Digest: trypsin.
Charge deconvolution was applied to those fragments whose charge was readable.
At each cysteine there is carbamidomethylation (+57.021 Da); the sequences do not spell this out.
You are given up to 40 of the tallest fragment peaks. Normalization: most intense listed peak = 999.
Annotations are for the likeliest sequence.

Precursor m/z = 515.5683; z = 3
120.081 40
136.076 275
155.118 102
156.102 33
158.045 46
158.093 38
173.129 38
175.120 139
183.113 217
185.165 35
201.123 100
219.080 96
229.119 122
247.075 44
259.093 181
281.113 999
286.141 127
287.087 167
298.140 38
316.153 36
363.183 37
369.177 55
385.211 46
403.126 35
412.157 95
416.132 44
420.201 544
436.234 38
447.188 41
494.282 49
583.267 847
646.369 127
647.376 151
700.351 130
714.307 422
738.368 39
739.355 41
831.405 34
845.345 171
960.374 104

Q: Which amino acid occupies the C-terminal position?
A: Arginine [R].

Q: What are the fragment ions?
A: 175.120 -> y1, 363.183 -> y3, 420.201 -> y4, 583.267 -> y5, 714.307 -> y6, 845.345 -> y7, 960.374 -> y8, 286.141 -> b3, 385.211 -> b4, 700.351 -> b7, 831.405 -> b8, 158.093 -> y1-NH3, 173.129 -> internal VT-CO, 183.113 -> internal VT-H2O, 201.123 -> internal VT, 219.080 -> internal DM-CO, 229.119 -> internal EV, 247.075 -> internal DM, 298.140 -> internal TVD-H2O, 316.153 -> internal TVD, 447.188 -> internal TVDM, 136.076 -> imm. Y

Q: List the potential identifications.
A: VGEVTVDMMYGGMR - 98%

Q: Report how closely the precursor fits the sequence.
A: We calculate m/z 515.5684, so the error is -0.2 ppm.